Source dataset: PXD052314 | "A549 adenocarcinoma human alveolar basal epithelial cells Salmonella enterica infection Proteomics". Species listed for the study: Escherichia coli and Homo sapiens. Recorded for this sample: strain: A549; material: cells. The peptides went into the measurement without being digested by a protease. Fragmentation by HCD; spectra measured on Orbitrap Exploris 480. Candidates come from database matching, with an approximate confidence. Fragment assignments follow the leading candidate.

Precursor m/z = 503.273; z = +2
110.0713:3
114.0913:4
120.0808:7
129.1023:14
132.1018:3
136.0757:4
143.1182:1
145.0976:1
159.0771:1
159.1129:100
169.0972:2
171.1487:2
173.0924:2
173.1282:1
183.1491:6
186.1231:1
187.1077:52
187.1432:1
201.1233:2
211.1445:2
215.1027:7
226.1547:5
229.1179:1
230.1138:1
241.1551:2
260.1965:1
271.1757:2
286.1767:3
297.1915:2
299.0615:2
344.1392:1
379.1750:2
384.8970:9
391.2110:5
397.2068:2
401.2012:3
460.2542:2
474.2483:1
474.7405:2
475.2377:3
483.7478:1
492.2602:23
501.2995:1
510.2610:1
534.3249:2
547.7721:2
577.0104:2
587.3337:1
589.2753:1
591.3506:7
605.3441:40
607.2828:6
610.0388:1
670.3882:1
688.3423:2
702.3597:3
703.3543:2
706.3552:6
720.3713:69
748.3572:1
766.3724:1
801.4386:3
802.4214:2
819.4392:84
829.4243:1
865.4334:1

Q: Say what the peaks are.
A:
mz,ion
132.10,y1
391.21,y3
492.26,y4
605.34,y5
720.37,y6
819.44,y7
187.11,b2
286.18,b3
401.20,b4
114.09,y1-H2O
271.18,y2-NH3
474.25,y4-H2O
475.24,y4-NH3
587.33,y5-H2O
702.36,y6-H2O
169.10,b2-H2O
159.11,a2
201.12,int. DL-CO
215.10,int. VD
229.12,int. DL

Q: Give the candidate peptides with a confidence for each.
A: SVVDLTCRL
Confidence: very strong

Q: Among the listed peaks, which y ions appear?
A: y1, y3, y4, y5, y6 and y7.

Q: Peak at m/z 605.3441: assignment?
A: The peak at m/z 605.3441 is assigned to y5, which represents the last 5 residues (LTCRL), charge 1+.

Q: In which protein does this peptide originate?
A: Glyceraldehyde-3-phosphate dehydrogenase (GAPDH, P04406, Homo sapiens), residues 241 to 249 (not unique: other genes encoding it, 1).

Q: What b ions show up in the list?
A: b2, b3 and b4.